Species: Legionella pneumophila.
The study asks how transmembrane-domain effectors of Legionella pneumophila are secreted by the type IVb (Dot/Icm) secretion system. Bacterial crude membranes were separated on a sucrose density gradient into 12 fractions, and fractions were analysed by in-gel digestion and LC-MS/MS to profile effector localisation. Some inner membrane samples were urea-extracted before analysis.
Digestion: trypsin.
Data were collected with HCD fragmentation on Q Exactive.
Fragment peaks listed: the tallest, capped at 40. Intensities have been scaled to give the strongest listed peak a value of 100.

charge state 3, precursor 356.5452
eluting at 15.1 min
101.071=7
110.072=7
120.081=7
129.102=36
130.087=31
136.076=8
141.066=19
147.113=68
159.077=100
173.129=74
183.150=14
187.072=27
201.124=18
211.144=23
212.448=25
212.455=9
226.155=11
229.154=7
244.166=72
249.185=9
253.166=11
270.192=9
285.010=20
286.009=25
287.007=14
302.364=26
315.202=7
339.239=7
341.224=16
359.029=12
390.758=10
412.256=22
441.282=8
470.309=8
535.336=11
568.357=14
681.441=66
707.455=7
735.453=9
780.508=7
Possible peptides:
  DATVLRPPAK (98%)
Modified residues: none
Chemical formula: C47H82N14O14
Explained intensity: 51%
Cleavages seen: 7 of 9
Observed mass: 1066.614 Da
Identified fragments: [(159.077, "a2+"), (147.113, "y1+"), (681.441, "y6+"), (129.102, "y1-H2O+"), (130.087, "y1-NH3+"), (187.072, "b2+"), (412.256, "y4+"), (201.124, "y2-NH3+"), (341.224, "y6++"), (568.357, "y5+"), (390.758, "y7++"), (270.192, "internal LR"), (470.309, "internal TVLR"), (441.282, "y8++"), (315.202, "y3+"), (780.508, "y7+")]